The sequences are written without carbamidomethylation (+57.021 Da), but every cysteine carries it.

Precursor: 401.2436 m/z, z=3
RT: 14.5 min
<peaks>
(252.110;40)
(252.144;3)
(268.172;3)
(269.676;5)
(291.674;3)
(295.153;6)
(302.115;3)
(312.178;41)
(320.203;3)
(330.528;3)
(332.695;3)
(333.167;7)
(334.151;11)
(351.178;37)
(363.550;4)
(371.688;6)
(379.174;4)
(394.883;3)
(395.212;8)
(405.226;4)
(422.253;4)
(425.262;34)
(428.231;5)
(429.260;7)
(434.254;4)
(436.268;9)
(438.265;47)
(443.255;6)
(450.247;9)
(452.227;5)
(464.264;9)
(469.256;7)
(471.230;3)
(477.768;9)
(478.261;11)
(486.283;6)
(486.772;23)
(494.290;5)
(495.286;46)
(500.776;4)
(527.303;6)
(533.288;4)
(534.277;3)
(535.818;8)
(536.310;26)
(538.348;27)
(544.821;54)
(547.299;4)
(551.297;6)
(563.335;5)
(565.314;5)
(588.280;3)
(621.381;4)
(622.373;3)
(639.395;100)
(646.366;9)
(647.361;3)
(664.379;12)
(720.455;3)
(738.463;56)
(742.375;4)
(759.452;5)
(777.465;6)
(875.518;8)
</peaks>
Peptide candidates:
* IVNHVTLIHR	very high
Modifications: none; Chemical formula: C54H92N18O13; Monoisotopic mass: 1200.7091 Da; Error: -0.1 ppm; Bonds covered: 8 of 9; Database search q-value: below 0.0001; Taxon: Myxococcus xanthus; Order taken from the database: H9-R10
Interpreted peaks: int NH 252.110 | y4(2+) 269.676 | y2-NH3 295.153 | y2 312.178 | y5(2+) 320.203 | y8(3+) 330.528 | b6(2+) 332.695 | int VNH 351.178 | y9(3+) 363.550 | y3 425.262 | y7-H2O(2+) 429.260 | a4 436.268 | y7(2+) 438.265 | int VNHV 450.247 | int NHVT 452.227 | b4 464.264 | y8-H2O(2+) 486.283 | y8-NH3(2+) 486.772 | y8(2+) 495.286 | y9-H2O(2+) 535.818 | y9-NH3(2+) 536.310 | y4 538.348 | y9(2+) 544.821 | b5 563.335 | y5-H2O 621.381 | y5-NH3 622.373 | y5 639.395 | b6-H2O 646.366 | b6 664.379 | y6-H2O 720.455 | y6 738.463 | b7-H2O 759.452 | b7 777.465 | y7 875.518

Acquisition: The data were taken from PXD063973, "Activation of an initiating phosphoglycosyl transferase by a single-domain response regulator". The sample comes from Myxococcus xanthus DK 1622. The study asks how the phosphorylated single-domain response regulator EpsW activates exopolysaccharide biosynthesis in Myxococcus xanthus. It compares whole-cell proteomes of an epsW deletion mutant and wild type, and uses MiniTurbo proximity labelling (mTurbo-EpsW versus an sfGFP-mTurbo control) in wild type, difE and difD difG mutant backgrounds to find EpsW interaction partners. Experimental condition: strain: DK1622 background; material: cells. Proteins were proteolysed with trypsin. The fragmentation method was HCD, and the measurements were made on Orbitrap Exploris 480.